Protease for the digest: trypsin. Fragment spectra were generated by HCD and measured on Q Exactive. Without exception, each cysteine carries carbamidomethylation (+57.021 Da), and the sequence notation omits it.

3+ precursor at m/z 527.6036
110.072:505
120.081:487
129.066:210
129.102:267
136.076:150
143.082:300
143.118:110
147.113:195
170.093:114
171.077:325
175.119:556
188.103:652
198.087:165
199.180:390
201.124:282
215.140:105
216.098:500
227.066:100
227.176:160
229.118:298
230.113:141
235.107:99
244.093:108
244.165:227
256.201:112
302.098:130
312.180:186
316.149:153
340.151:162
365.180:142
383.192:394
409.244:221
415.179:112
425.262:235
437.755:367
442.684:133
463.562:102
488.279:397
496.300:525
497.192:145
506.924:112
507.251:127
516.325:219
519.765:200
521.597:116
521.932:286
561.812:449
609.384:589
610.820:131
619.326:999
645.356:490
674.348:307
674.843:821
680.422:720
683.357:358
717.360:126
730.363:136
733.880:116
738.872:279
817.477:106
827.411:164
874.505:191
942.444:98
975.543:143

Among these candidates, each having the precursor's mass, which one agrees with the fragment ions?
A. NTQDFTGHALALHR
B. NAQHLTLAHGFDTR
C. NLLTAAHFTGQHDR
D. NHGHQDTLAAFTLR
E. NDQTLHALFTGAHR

Result: A, NTQDFTGHALALHR. Series b and y, matched ions: 17 for A, 2 for B, 2 for C, 2 for D and 4 for E.

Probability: 99%
Annotated peaks: 619.326 -> y11++, 674.843 -> y12-NH3++, 680.422 -> y6, 188.103 -> a2, 609.384 -> y5, 175.119 -> y1, 496.300 -> y4, 110.072 -> immonium H, 216.098 -> b2, 120.081 -> immonium F, 561.812 -> y10++, 488.279 -> y9++, 437.755 -> y8++, 683.357 -> y12++, 674.348 -> y12-H2O++, 521.932 -> precursor-NH3+++, 425.262 -> y3, 409.244 -> y7++, 874.505 -> y8, 312.180 -> y2, 198.087 -> b2-H2O, 975.543 -> y9, 230.113 -> TQ internal, 442.684 -> b8-NH3++, 610.820 -> y11-NH3++, 521.597 -> precursor-H2O+++, 733.880 -> y13++, 244.093 -> QD internal, 817.477 -> y7